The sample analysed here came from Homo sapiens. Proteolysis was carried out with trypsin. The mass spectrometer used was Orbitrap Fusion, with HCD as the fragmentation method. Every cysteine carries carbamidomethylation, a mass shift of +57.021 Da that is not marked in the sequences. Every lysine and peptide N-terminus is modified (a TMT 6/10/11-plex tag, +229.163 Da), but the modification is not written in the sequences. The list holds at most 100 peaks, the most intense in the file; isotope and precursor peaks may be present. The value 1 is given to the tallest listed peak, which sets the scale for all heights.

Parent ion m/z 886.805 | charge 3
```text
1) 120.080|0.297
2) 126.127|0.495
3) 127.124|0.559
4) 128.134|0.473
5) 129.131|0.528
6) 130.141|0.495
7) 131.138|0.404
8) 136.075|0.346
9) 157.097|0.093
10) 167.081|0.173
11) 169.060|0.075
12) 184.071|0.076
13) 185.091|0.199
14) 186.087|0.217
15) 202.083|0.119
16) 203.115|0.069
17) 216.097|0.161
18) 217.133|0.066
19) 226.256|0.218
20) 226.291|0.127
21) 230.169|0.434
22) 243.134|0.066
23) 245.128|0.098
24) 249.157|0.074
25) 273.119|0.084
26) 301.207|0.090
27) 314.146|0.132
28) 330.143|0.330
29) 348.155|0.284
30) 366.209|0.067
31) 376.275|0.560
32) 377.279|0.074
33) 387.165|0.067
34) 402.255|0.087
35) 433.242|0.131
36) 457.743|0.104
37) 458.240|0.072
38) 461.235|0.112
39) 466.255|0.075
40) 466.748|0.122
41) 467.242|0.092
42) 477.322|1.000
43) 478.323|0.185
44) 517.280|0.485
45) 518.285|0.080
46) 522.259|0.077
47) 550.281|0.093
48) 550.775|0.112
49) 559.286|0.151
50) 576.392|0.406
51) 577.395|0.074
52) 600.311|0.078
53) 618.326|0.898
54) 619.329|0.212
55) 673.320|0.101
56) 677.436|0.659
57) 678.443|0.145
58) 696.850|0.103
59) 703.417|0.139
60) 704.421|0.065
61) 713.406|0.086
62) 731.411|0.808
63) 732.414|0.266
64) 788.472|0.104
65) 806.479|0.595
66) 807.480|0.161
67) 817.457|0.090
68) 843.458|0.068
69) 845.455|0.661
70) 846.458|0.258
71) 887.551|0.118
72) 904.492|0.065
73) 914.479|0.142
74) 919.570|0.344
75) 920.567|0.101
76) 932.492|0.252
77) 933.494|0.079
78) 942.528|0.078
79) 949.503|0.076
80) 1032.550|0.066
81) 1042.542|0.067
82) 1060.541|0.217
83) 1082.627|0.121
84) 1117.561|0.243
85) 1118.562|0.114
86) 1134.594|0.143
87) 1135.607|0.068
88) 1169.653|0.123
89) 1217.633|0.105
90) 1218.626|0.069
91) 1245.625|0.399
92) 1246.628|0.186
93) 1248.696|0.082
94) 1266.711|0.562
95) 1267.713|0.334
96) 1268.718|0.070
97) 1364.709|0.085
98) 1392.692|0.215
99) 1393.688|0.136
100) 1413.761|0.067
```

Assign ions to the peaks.
* 376.275 = y(1)+
* 477.322 = y(2)+
* 576.392 = y(3)+
* 677.436 = y(4)+
* 806.479 = y(5)+
* 919.570 = y(6)+
* 1082.627 = y(7)+
* 1169.653 = y(8)+
* 1266.711 = y(9)+
* 301.207 = b(1)+
* 402.255 = b(2)+
* 517.280 = b(3)+
* 618.326 = b(4)+
* 731.411 = b(5)+
* 845.455 = b(6)+
* 932.492 = b(7)+
* 1060.541 = b(8)+
* 1117.561 = b(9)+
* 1245.625 = b(10)+
* 1392.692 = b(11)+
* 788.472 = y(5)-H2O+
* 1248.696 = y(9)-H2O+
* 600.311 = b(4)-H2O+
* 713.406 = b(5)-H2O+
* 914.479 = b(7)-H2O+
* 1042.542 = b(8)-H2O+
* 703.417 = a(5)+
* 817.457 = a(6)+
* 904.492 = a(7)+
* 1032.550 = a(8)+
* 1217.633 = a(10)+
* 157.097 = internal-PS-CO
* 167.081 = internal-PS-H2O
* 184.071 = internal-NS-H2O
* 185.091 = internal-PS
* 186.087 = internal-QG
* 202.083 = internal-NS
* 216.097 = internal-SQ
* 217.133 = internal-FP-CO
* 243.134 = internal-LE
* 245.128 = internal-FP
* 273.119 = internal-SQG
* 314.146 = internal-QGQ
* 330.143 = internal-NSQ
* 348.155 = internal-PSY
* 461.235 = internal-PSYL
* 120.080 = imm. F
* 136.075 = imm. Y
* 230.169 = cleaved tag
* 126.127 = reporter ion
* 127.124 = reporter ion
* 128.134 = reporter ion
* 129.131 = reporter ion
* 130.141 = reporter ion
* 131.138 = reporter ion
* 377.279 = y(1)+ isotope
* 478.323 = y(2)+ isotope
* 518.285 = b(3)+ isotope
* 577.395 = y(3)+ isotope
* 619.329 = b(4)+ isotope
* 678.443 = y(4)+ isotope
* 704.421 = a(5)+ isotope
* 732.414 = b(5)+ isotope
* 807.480 = y(5)+ isotope
* 846.458 = b(6)+ isotope
* 920.567 = y(6)+ isotope
* 933.494 = b(7)+ isotope
* 1118.562 = b(9)+ isotope
* 1218.626 = a(10)+ isotope
* 1246.628 = b(10)+ isotope
* 1267.713 = y(9)+ isotope
* 1268.718 = y(9)+ 2nd isotope
* 1393.688 = b(11)+ isotope

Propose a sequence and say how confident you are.
ATDTINSQGQFPSYLETVTK, near certain

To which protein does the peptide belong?
Dynein axonemal assembly factor 5 (DNAAF5, Q86Y56), residues 636 to 655.

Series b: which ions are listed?
b1, b2, b3, b4, b5, b6, b7, b8, b9, b10 and b11.